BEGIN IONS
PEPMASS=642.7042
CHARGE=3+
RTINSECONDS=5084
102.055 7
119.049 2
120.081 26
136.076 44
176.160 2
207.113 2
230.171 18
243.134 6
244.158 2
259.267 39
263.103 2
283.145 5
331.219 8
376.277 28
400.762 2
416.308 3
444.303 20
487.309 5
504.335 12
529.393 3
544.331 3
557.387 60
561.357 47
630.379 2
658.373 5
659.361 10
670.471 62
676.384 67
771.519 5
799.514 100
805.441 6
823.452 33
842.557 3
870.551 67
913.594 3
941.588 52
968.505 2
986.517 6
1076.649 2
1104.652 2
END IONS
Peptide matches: {"[TMT6plex]-TILLEAAYFNGQK[TMT6plex]": "highly likely"}
Theoretical neutral mass: 1925.1028 Da | Mass error: -6.2 ppm | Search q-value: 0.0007 | Taxon: Bacillus subtilis
Peaks accounted for: b5 = 799.51, b6 = 870.55, b4 = 670.47, b3 = 557.39, b7 = 941.59, y3 = 561.36, Imm-Y = 136.08, y1 = 376.28, Imm-F = 120.08, b2 = 444.30, tag ion = 230.17, y2 = 504.34, b1 = 331.22, Imm-E = 102.06, internal LE = 243.13, y5-NH3 = 805.44, y2-NH3 = 487.31, a5 = 771.52, y4-NH3 = 658.37, a7 = 913.59, y3-NH3 = 544.33, a3 = 529.39, a2 = 416.31, a6 = 842.56, b8 = 1104.65, y6-NH3 = 968.51, y2-NH3^2 = 244.16

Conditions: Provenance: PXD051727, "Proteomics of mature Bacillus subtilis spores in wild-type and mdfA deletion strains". The origin of the sample is Bacillus subtilis PY79. Recorded for this sample: strain: PY79; material: mature spores; extract: high pH reversed-phase peptide fraction; fraction: 5. Digestion: trypsin. Run on Orbitrap Fusion.